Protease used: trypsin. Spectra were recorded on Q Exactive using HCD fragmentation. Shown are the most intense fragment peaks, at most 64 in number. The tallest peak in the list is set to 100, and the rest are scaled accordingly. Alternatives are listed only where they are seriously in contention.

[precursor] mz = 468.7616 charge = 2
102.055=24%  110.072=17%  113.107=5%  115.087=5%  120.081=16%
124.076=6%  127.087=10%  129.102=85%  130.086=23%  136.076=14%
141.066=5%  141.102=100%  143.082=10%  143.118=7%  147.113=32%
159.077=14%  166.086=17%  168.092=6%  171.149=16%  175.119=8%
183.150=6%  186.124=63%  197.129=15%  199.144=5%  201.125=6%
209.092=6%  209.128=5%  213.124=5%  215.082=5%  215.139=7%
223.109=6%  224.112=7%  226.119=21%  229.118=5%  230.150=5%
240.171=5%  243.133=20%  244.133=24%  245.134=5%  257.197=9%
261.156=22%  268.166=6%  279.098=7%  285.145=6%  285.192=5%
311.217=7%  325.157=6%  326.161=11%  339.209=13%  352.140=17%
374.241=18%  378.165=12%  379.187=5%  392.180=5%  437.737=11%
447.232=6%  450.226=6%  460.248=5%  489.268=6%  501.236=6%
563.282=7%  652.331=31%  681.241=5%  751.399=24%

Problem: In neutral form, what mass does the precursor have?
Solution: It comes to 935.509 Da, via (m/z − 1.00728) × 2.

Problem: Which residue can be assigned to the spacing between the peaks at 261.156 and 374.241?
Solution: Measured gap 113.085 versus residue mass 113.084: a match to leucine or isoleucine (L/I).

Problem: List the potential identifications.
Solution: (+57.02)-KVYDLNK
Assignment confidence: fairly high, 85%

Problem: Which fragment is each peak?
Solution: y1-18 = 129.10, y1-17 = 130.09, imm. Y = 136.08, y1 = 147.11, b1 = 186.12, a2 = 257.20, y2 = 261.16, b2-17 = 268.17, b2 = 285.19, y3 = 374.24, int VYD = 378.17, int YDL = 392.18, precursor-17^2+ = 460.25, y4 = 489.27, b4 = 563.28, y5 = 652.33, y6 = 751.40

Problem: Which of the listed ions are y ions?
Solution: y1, y2, y3, y4, y5 and y6.